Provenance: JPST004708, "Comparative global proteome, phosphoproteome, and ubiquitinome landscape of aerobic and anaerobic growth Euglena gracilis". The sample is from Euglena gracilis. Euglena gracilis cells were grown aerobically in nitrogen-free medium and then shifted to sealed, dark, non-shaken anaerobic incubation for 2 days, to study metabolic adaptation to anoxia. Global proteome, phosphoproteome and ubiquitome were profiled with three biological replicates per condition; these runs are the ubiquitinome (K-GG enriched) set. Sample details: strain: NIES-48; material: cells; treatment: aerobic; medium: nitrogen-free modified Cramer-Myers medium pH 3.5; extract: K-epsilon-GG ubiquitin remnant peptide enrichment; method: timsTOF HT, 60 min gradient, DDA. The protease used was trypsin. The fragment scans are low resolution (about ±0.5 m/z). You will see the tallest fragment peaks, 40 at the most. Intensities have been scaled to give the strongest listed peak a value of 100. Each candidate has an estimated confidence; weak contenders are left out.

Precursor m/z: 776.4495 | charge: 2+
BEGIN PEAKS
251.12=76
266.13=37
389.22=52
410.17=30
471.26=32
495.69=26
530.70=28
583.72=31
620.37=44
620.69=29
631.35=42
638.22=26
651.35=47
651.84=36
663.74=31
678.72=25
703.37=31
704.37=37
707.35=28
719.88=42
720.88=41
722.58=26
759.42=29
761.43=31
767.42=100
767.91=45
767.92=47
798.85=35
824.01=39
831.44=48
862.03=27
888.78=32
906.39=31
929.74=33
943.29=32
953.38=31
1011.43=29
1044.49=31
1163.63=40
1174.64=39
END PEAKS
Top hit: IHKQLTAELEKK(gg)
Estimated confidence: likely, 75%
Not ruled out: IHKQLTAELEK(gg)K, unlikely, 20%
Same sequence; the site is what is uncertain.
Ion assignments, taking the likeliest candidate:
767.42,prec-H2O++
251.12,b2+
389.22,y2+
831.44,y6+
651.35,y10++
620.37,b5+
719.88,y11++
631.35,y4+
1163.63,b10+
703.37,b6-H2O+